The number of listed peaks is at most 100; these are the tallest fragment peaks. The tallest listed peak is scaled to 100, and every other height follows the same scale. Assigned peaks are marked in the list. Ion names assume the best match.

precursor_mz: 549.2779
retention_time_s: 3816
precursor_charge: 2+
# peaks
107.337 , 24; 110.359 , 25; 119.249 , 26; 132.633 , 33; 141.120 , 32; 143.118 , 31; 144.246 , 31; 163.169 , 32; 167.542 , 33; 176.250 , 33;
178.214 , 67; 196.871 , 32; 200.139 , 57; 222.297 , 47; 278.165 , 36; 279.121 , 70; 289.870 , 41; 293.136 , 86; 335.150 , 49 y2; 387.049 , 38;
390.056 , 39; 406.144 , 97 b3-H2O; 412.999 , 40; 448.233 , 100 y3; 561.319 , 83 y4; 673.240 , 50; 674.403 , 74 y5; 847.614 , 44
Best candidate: EFM[Oxidation]LLLC[Carbamidomethyl]R
Probability: 0.99
Other possibilities: none
PTMs: oxidation on M3 and carbamidomethylation on C7
Monoisotopic mass: 1096.5409 Da
Share of listed intensity explained: 30%
Bonds covered: 4 of 7
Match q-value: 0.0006
Protein match: HECT-type E3 ubiquitin transferase (PBANKA_0928700, A0A509AQ31)
Stretches of unproven order: E1-M3, C7-R8

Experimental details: The sample under study is from Plasmodium berghei ANKA. Sample details: strain: ANKA. The protein sample was treated with trypsin for digestion. Acquired on Orbitrap Fusion Lumos.